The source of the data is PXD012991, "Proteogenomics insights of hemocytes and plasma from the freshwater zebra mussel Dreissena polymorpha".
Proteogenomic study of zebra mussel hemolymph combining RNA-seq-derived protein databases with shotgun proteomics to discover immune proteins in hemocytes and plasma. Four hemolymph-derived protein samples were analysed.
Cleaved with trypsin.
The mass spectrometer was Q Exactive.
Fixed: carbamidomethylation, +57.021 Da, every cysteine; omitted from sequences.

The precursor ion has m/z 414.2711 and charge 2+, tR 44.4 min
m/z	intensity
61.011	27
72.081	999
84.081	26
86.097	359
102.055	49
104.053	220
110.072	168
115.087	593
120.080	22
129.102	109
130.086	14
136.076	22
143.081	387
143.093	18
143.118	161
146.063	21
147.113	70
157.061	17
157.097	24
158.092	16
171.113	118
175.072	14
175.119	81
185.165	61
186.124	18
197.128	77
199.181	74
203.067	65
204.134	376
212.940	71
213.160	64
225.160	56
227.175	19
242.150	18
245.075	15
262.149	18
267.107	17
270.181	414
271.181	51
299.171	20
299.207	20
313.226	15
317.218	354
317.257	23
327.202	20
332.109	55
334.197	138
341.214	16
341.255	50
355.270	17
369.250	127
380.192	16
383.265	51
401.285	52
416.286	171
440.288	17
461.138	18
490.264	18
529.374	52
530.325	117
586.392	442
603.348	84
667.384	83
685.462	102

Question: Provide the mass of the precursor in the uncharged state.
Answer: The calculation (m/z − 1.00728) × 2 returns 826.528 Da.

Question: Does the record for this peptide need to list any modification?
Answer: No, there is none to report.

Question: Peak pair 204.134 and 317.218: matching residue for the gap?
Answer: The distance between the peaks is 113.084, which fits the residue mass of leucine or isoleucine (L/I), 113.084.

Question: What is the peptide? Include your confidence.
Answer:
1. AAVGIVIGK (near certain, 99%)

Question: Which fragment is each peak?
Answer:
mz,ion
72.081,Imm-V
84.081,Imm-K-17
86.097,Imm-L/I
115.087,a2
129.102,y1-18
130.086,y1-17
143.081,b2
143.118,internal AV-28
147.113,y1
157.097,internal VG
171.113,internal AV
185.165,internal IV-28
186.124,y2-18
204.134,y2
213.160,internal IV
242.150,b3
270.181,internal VGI
299.171,b4
299.207,y3-18
317.218,y3
369.250,internal VGIV
383.265,internal GIVI
416.286,y4
529.374,y5
586.392,y6
685.462,y7

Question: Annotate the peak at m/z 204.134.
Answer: m/z: 204.134 | Ion: y2 | Description: the last 2 residues (GK), charge 1+